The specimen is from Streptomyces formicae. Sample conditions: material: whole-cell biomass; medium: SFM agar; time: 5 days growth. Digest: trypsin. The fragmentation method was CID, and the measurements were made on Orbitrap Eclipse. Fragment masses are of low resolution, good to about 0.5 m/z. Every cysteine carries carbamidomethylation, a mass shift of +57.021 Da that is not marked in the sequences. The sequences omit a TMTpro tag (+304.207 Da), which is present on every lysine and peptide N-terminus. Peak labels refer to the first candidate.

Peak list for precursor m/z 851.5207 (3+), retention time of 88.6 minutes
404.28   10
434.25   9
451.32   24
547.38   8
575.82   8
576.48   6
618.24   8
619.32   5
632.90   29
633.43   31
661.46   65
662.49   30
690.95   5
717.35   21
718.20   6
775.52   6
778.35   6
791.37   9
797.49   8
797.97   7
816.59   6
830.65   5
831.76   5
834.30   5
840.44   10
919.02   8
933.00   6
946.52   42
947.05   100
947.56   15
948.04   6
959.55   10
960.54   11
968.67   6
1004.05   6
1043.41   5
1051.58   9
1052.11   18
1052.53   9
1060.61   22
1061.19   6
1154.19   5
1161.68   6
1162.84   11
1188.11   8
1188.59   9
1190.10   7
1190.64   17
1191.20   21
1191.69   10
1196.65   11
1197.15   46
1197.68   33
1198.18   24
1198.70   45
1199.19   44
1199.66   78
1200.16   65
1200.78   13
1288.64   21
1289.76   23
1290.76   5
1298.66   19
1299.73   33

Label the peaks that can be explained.
451.32 -> y1 +K | 661.46 -> y3 +PI | 575.82 -> y5 2+ +GK | 632.90 -> y6 2+ +N | 797.49 -> y9 2+ +TLD | 919.02 -> y11 2+ +LE | 1004.05 -> y13 2+ +AV | 434.25 -> b1 +E | 618.24 -> b3 +LA | 717.35 -> b4 +V | 830.65 -> b5 +L | 959.55 -> b6 +E | 1060.61 -> b7 +T | 1288.64 -> b9 +LD | 947.05 -> b12 2+ +NGK | 1052.11 -> b14 2+ +PI | 662.49 -> y3 M+1 | 718.20 -> b4 M+1

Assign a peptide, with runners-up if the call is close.
ELAVLETLDNGKPIK
Confidence: 99%

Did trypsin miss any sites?
There are none.

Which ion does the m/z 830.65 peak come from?
Assignment for m/z 830.65: b5, i.e. the first 5 residues (ELAVL), charge 1+.